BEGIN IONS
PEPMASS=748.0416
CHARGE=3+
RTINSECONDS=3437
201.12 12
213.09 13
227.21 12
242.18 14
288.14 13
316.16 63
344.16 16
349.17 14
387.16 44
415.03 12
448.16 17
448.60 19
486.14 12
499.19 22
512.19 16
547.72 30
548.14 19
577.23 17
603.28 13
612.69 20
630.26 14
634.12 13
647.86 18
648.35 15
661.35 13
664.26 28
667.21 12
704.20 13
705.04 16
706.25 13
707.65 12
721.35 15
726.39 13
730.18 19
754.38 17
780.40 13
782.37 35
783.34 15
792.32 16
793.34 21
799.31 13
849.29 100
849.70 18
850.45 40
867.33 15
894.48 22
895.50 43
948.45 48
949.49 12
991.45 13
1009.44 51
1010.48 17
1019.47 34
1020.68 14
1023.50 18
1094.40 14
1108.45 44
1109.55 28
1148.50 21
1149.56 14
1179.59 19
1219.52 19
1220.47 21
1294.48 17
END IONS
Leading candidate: SRTPGPWLQAEAVGQSSDDIK
Probability correct: 99%
Other contenders: none in contention
Mods: none; Molecular formula: C96H152N28O34; Theoretical neutral mass: 2241.1026 Da; Error: +0.2 ppm; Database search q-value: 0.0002; Species: Homo sapiens; Neutral mass: 2241.103 Da
Matched peaks: 242.18 (y_2-H2O), 448.16 (b_8++), 499.19 (b_5), 512.19 (b_9++), 547.72 (b_10++), 577.23 (y_5), 603.28 (b_11-H2O++), 647.86 (b_12++), 664.26 (y_6), 754.38 (a_7), 782.37 (b_7), 783.34 (b_7 13C), 792.32 (y_7), 849.29 (y_8), 895.50 (b_8), 948.45 (y_9), 1019.47 (y_10), 1023.50 (b_9), 1148.50 (y_11), 1149.56 (y_11 13C), 1219.52 (y_12)

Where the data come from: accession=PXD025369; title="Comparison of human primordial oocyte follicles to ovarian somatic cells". This sample is of Homo sapiens origin. The study asks how long-lived oocytes keep mitochondrial activity while avoiding reactive oxygen species, and whether early oocytes lack mitochondrial complex I. In this human dataset, primordial follicles and ovarian somatic cells from ovarian surgery tissue (pooled from two individuals) were compared by label-free proteomics. Sample conditions: clinical group: ovarian surgery patients. Peptides were produced with trypsin as the protease. Precursors were fragmented using HCD; instrument: Orbitrap Eclipse. Low-resolution MS/MS; allow 0.5 m/z on fragment masses.